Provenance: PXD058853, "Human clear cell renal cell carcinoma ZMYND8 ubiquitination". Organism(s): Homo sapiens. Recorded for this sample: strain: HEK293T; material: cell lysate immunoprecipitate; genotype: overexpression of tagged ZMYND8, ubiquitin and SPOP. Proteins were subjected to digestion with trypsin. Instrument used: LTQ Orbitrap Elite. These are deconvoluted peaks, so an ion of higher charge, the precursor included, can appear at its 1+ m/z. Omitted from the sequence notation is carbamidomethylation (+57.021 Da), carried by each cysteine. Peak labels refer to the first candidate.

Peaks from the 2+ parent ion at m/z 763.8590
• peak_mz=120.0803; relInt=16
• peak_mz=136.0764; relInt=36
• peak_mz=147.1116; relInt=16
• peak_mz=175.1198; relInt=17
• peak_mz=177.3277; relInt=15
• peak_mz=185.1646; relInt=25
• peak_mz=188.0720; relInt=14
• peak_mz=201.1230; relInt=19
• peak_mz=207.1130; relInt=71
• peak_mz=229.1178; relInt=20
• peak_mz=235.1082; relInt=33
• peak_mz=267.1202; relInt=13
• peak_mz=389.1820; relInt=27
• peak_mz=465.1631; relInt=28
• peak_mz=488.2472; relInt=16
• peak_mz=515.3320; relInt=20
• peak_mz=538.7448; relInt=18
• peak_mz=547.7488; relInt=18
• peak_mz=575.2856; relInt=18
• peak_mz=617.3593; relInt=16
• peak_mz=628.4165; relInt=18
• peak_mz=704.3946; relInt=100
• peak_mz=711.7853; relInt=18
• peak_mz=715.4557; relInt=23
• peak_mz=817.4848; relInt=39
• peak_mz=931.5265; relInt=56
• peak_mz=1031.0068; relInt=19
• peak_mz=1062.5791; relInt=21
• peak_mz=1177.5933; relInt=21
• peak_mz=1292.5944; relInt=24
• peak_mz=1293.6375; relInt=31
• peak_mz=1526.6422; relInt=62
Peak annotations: 704.3946 -> y6, 207.1130 -> a2, 931.5265 -> y8, 817.4848 -> y7, 235.1082 -> b2, 465.1631 -> b4, 1177.5933 -> y10, 1062.5791 -> y9, 201.1230 -> LS internal, 175.1198 -> y1, 617.3593 -> y5, 120.0803 -> Imm-F
Candidate peptides: {"SFDDMNLSESLLR": "confident"}
PTMs: none
Formula: C64H103N17O24S
Error: -3.1 ppm
Explained intensity: 49%
Protein match: Eukaryotic initiation factor 4A-I (EIF4A1, P60842)
Location: 33-45
Species: Homo sapiens
Specificity: one end was not made by the enzyme
Order not fixed by the main ion series: S1-F2, E9-L12